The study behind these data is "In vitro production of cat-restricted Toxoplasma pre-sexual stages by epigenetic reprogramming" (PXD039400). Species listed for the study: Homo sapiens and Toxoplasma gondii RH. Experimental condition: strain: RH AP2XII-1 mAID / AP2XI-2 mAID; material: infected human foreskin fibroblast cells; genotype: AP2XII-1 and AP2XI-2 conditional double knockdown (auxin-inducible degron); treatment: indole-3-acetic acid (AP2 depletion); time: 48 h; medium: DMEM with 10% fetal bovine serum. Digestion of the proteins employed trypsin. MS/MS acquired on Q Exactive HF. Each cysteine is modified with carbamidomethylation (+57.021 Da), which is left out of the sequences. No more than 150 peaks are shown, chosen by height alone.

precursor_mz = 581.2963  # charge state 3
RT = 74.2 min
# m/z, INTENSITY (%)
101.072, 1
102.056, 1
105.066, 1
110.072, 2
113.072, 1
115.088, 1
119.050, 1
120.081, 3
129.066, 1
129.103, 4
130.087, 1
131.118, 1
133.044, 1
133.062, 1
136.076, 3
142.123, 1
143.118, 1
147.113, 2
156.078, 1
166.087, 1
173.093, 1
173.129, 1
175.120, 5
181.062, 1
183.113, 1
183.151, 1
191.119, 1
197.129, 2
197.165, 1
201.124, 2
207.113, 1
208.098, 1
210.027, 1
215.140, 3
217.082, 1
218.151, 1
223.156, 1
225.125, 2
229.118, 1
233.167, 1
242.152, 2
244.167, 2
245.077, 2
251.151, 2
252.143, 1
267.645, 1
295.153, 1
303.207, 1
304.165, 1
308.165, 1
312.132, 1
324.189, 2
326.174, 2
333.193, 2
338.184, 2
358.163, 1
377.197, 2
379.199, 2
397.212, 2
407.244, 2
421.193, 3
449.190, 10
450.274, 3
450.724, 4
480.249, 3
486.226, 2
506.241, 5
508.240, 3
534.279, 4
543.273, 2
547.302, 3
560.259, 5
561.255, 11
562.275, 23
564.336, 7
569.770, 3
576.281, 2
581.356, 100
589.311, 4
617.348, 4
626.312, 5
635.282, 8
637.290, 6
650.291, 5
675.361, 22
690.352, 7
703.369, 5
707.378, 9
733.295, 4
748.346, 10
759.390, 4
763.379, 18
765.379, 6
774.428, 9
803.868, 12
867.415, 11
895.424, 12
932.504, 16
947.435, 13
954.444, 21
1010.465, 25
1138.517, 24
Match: SSHHILLSCQEFGVK
Assignment confidence: confident, 99%
Elemental formula: C76H120N22O23S; Monoisotopic mass: 1740.8617 Da; Explained intensity: 25%; Bond coverage: 10 of 14; Source protein: Putative replication factor C subunit 5 (BN1205_021310, B9PG25); Taxon: Toxoplasma gondii; Precursor neutral mass: 1740.867 Da; Order not shown by the fragments: S1-H3, Q10-E11, G13-V14
What each peak is: 101.072 immonium Q, 102.056 immonium E, 110.072 immonium H, 120.081 immonium F, 129.103 y1-H2O+, 130.087 y1-NH3+, 133.044 immonium C(cam), 147.113 y1+, 303.207 y3+, 304.165 int. FGV, 312.132 b3+, 338.184 b6++, 421.193 a4+, 449.190 b4+, 450.274 y4+, 534.279 a5+, 562.275 b5+, 675.361 b6+, 690.352 y6-NH3+, 707.378 y6+, 867.415 y7+, 954.444 y8+